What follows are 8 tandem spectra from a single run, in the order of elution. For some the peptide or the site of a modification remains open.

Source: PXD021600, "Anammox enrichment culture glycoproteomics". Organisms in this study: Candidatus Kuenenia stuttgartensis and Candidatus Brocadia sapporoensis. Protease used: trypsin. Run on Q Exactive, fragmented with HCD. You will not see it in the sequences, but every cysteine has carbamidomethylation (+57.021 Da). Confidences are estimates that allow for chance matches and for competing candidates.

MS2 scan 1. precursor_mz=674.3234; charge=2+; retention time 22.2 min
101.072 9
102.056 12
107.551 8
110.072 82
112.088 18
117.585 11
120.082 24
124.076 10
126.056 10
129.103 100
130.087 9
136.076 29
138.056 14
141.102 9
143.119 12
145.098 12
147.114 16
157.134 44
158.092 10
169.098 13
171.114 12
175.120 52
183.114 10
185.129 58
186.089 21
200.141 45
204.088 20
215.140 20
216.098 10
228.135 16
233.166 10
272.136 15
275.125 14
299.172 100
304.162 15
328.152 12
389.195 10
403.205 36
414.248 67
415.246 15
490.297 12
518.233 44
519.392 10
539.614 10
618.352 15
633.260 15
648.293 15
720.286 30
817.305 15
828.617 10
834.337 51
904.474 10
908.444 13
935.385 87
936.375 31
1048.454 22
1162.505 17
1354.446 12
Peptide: IANLTNSDDNNR as its M+1 isotope
Reliability: 99%
Share of listed intensity explained: 49%
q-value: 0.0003
Annotated peaks: 175.120 is y(1), 403.205 is y(3), 518.233 is y(4), 633.260 is y(5), 720.286 is y(6), 834.337 is y(7), 935.385 is y(8), 1162.505 is y(10), 185.129 is b(2), 299.172 is b(3), 158.092 is y(1)-NH3, 272.136 is y(2)-NH3, 817.305 is y(7)-NH3, 157.134 is a(2), 186.089 is AN internal, 200.141 is NL-CO internal, 215.140 is LT internal, 216.098 is TN internal, 228.135 is NL internal, 112.088 is immonium R-NH3

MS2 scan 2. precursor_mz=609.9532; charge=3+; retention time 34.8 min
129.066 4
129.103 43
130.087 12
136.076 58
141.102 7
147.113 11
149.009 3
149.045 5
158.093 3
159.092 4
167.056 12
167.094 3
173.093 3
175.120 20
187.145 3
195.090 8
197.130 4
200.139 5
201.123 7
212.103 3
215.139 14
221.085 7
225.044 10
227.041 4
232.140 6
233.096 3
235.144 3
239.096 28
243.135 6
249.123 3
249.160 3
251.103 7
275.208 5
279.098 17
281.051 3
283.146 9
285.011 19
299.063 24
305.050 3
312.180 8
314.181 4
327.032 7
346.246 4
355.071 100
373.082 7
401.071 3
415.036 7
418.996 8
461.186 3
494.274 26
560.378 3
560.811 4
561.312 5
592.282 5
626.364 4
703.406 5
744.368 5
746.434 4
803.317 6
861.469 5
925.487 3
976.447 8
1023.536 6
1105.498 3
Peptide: M(+15.99)QHEFNYDDATLAKK as its M+1 isotope
Reliability: 85%
Other candidates: MQH(+15.99)EFNYDDATLAKK as its M+1 isotope, 5%
Share of listed intensity explained: 24%
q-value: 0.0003
Protein's organism: Kuenenia stuttgartiensis
Annotated peaks for the leading candidate: 147.113 is y(1), 275.208 is y(2), 346.246 is y(3), 560.378 is y(5), 861.469 is y(8), 803.317 is b(6), 129.103 is y(1)-H2O, 130.087 is y(1)-NH3, 212.103 is b(2)-CH4SO, 136.076 is immonium Y

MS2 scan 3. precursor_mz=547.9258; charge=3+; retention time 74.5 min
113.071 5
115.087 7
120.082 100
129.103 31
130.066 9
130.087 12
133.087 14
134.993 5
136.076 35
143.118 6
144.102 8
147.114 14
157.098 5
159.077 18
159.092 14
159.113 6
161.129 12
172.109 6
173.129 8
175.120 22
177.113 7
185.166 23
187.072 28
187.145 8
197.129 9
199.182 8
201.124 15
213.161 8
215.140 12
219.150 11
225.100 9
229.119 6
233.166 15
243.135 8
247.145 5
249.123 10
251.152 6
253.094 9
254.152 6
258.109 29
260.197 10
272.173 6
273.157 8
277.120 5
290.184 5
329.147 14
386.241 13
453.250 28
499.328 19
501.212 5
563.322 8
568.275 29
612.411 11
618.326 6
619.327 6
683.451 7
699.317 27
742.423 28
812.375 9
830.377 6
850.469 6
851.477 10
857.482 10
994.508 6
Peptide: FESHIDTLMDYTR(+14.02)
Reliability: 75%
Annotated peaks: 290.184 is y(2), 453.250 is y(3), 568.275 is y(4), 699.317 is y(5), 277.120 is b(2), 501.212 is b(4), 830.377 is b(7), 172.109 is y(1)-NH3, 272.173 is y(2)-H2O, 273.157 is y(2)-NH3, 249.123 is a(2), 120.082 is immonium F, 136.076 is immonium Y

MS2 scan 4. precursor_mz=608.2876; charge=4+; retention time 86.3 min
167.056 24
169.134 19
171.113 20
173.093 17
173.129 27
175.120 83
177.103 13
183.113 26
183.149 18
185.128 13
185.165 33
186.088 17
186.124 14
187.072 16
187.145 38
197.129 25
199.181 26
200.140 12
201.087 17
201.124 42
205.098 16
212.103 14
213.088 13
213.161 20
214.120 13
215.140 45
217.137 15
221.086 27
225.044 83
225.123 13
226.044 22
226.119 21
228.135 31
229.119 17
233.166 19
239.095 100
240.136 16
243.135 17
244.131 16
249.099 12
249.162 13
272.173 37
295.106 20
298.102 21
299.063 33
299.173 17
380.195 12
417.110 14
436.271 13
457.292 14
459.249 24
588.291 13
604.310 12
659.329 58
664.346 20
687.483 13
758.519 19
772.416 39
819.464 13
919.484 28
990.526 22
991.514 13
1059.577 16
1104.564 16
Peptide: DGVVHCNNDAELNAFIAEHFR as its M+2 isotope
Reliability: 85%
Share of listed intensity explained: 20%
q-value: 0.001
Protein's organism: Kuenenia stuttgartiensis
Annotated peaks: 175.120 is y(1), 459.249 is y(3), 588.291 is y(4), 659.329 is y(5), 772.416 is y(6), 919.484 is y(7), 990.526 is y(8), 1104.564 is y(9), 244.131 is a(3)

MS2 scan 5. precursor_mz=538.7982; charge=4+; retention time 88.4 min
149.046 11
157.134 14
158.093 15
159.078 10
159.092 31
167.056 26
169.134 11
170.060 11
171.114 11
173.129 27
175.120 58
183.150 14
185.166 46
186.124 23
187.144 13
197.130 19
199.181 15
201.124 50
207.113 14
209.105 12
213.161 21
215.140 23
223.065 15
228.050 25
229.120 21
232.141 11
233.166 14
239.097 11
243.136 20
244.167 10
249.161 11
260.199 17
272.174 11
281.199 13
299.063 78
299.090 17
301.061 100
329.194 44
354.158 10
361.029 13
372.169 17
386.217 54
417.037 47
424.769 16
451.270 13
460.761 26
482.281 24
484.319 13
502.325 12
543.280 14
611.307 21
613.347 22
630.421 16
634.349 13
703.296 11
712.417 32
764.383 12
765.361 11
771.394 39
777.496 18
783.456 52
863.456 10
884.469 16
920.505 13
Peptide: GKLEDLDILSFHAVNLGPGR as its M+1 isotope
Reliability: 99%
Share of listed intensity explained: 35%
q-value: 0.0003
Annotated peaks: 175.120 is y(1), 232.141 is y(2), 329.194 is y(3), 386.217 is y(4), 613.347 is y(6), 712.417 is y(7), 783.456 is y(8), 920.505 is y(9), 460.761 is y(9)++, 634.349 is y(12)++, 186.124 is b(2), 543.280 is b(5), 771.394 is b(7), 884.469 is b(8), 158.093 is y(1)-NH3, 482.281 is y(5)-NH3, 281.199 is b(3)-H2O, 354.158 is SFH-H2O internal, 372.169 is SFH internal

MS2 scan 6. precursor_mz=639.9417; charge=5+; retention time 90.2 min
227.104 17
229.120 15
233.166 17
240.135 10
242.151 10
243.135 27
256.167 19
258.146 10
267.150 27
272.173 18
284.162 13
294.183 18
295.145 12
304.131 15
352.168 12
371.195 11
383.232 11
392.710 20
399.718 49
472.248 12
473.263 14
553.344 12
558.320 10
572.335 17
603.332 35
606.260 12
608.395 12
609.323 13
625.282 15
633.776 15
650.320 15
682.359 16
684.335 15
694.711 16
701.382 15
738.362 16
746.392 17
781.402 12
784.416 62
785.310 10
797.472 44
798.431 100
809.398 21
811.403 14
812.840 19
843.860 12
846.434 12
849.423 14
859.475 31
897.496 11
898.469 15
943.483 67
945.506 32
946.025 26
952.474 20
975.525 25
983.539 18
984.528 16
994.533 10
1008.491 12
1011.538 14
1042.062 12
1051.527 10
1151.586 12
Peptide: AAIIDSEGNELPDGHHGILALKPGWPSMLR as its M+1 isotope
Reliability: 55%
Annotated peaks: 603.332 is y(5), 846.434 is y(7), 943.483 is y(8), 472.248 is y(8)++, 694.711 is y(19)+++, 256.167 is b(3), 984.528 is y(18)-NH3++

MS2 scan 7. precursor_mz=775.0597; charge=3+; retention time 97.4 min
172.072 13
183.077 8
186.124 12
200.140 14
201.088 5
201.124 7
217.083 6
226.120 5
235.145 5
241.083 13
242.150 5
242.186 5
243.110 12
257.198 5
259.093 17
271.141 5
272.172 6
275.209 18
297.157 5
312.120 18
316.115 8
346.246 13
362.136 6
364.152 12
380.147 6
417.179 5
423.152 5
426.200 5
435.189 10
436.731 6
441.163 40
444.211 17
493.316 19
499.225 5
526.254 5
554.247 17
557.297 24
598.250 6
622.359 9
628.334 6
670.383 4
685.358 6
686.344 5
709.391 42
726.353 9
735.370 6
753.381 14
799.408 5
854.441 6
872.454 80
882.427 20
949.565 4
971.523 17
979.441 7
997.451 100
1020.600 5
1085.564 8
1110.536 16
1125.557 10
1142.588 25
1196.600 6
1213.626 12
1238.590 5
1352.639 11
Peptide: AAGMPEFEEAIDRLM(+15.99)AGLEKK as its M+1 isotope
Reliability: 25%
Other candidates: IKENAEVVGSDEVFFDGDPVR as its M+1 isotope, 15%
Annotated peaks for the leading candidate: 275.209 is y(2), 257.198 is y(2)-H2O

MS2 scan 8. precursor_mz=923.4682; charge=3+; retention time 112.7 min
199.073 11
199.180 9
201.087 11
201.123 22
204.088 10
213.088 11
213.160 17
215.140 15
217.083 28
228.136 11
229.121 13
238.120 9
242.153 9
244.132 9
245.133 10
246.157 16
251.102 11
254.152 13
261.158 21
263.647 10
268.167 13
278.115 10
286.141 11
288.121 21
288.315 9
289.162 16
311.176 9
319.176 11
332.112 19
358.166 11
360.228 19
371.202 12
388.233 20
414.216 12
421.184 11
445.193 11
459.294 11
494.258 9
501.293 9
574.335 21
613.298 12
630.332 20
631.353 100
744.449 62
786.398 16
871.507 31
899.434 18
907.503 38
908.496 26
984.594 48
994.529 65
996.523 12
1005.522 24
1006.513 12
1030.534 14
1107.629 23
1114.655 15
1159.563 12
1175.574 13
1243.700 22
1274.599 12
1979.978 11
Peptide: ALMSNIDTAIEDVSEALSYIGSVVNR as its M+1 isotope
Reliability: 90%
Share of listed intensity explained: 43%
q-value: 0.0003
Protein's organism: Kuenenia stuttgartiensis
Annotated peaks: 289.162 is y(2), 388.233 is y(3), 574.335 is y(5), 631.353 is y(6), 744.449 is y(7), 907.503 is y(8), 994.529 is y(9), 1107.629 is y(10), 630.332 is b(6), 1030.534 is b(10), 1159.563 is b(11), 1274.599 is b(12), 371.202 is y(3)-NH3, 613.298 is b(6)-NH3, 899.434 is b(9)-H2O, 244.132 is GSV internal, 288.121 is DTA internal, 358.166 is IED internal